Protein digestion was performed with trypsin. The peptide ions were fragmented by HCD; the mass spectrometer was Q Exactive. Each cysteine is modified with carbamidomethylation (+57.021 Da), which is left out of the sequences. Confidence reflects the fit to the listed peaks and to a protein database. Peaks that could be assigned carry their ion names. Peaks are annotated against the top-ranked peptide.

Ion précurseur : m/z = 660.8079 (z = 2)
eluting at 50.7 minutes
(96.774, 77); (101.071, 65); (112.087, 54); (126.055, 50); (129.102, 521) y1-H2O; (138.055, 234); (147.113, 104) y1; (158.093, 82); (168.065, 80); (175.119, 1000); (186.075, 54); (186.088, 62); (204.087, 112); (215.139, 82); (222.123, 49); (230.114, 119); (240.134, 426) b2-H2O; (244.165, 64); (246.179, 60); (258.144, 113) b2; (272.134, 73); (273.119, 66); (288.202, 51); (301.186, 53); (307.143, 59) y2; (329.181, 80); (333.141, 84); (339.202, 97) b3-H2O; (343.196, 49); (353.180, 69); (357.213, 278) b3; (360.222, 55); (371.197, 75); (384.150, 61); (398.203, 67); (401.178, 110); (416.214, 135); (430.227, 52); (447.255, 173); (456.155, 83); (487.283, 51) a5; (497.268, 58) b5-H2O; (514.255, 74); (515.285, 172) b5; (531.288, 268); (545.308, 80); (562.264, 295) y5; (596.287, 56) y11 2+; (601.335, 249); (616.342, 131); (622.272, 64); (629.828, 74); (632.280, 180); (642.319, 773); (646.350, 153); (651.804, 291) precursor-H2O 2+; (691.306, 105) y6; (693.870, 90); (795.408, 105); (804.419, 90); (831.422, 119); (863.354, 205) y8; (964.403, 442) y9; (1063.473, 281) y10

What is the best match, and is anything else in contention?
1) EKVTGDEPGTCK (confidence 99%)

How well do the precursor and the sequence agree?
Computed m/z 660.8086, giving -1.1 ppm error.

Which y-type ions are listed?
y1, y2, y5, y6, y8, y9, y10 and y11.

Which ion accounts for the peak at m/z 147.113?
Identity of m/z 147.113: y1 - the last residue (K), charge 1+.

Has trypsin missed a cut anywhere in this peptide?
After K2; 1 in total.